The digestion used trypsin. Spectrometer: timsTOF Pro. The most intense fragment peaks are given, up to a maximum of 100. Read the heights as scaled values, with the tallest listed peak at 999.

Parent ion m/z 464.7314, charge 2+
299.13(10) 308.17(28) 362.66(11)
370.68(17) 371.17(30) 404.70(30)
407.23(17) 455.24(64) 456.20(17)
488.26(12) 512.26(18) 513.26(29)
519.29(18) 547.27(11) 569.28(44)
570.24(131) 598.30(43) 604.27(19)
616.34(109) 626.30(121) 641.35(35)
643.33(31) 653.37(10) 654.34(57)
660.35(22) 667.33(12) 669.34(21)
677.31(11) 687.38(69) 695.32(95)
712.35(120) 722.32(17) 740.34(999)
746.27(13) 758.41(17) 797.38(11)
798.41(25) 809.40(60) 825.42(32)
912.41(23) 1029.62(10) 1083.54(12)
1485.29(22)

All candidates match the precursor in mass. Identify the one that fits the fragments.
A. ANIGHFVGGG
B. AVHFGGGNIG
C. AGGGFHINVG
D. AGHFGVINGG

Candidate B. Ion matches (b and y): 0 for A, 7 for B, 0 for C and 1 for D.

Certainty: near certain
Annotated peaks: 308.17: b3, 370.68: b8++, 455.24: b4, 512.26: b5, 569.28: b6, 598.30: a7, 604.27: y7-NH3, 626.30: b7, 712.35: a8, 740.34: b8